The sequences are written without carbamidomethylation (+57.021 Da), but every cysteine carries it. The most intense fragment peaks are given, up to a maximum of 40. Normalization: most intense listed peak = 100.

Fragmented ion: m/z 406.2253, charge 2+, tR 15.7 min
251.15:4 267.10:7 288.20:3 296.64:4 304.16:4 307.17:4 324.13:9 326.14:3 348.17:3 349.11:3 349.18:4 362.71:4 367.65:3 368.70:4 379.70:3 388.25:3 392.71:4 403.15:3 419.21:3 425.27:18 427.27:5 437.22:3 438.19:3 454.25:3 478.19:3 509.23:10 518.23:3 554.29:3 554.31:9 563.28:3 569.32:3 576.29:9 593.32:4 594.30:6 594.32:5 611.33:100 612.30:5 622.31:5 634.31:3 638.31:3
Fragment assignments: 288.20 [y2 +LR], 425.27 [y3 +H], 554.31 [y4 +E], 611.33 [y5 +G], 362.71 [y6^2+ +I], 593.32 [y5-H2O], 594.30 [y5-NH3], 251.15 [int HL], 324.13 [int GEH], 437.22 [int IGEH]
Top candidate: SIGEHLR
Estimated probability: 99%
Modified residues: none
Chemical formula: C34H58N12O11
Theoretical neutral mass: 810.4348 Da
Intensity explained: 58%
Cleavages seen: 5 of 6
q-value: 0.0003
Organism: Caulobacter vibrioides
Observed mass: 810.436 Da
Order taken from the database: L6-R7

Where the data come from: Organism(s): Caulobacter vibrioides NA1000. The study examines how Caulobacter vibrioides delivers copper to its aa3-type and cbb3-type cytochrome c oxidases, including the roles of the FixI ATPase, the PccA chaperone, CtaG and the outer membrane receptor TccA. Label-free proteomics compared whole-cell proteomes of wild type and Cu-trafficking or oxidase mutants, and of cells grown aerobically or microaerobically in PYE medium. The peptides come from proteins digested with trypsin. Instrument: timsTOF Pro.